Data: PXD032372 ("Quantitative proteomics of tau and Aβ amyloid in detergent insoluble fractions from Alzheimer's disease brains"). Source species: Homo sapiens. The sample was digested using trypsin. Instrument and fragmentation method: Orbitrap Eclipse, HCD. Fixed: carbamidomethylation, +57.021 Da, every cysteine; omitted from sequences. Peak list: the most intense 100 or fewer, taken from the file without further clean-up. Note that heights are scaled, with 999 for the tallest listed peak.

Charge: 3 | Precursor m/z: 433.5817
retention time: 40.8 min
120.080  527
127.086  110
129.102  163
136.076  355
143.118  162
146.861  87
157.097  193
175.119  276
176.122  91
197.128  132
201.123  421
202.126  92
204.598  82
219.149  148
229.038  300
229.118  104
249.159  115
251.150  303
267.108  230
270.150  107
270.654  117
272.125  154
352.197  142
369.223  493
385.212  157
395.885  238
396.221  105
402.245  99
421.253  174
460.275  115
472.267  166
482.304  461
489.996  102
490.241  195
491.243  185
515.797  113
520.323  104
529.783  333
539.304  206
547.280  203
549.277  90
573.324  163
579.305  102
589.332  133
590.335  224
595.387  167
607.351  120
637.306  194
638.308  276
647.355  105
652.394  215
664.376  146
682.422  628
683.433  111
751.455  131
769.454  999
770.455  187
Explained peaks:
175.12  y1
176.12  y1 iso1
251.15  b2
352.20  a3
395.89  y10 3+
396.22  y10 3+ iso1
402.25  y3
460.28  y8 2+
515.80  y9-H2O 2+
539.30  y4
647.36  b6
652.39  y5
751.46  y6
Best candidate: LHEPAVLHNLR
Match probability: 0.99
Formula: C58H95N19O15
Theoretical neutral mass: 1297.7255 Da
Precursor error: -1.7 ppm
Explained intensity: 18%
Bond coverage: 8 of 10
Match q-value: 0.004
Neutral mass: 1297.723 Da
Order taken from the database: P4-A5, N9-L10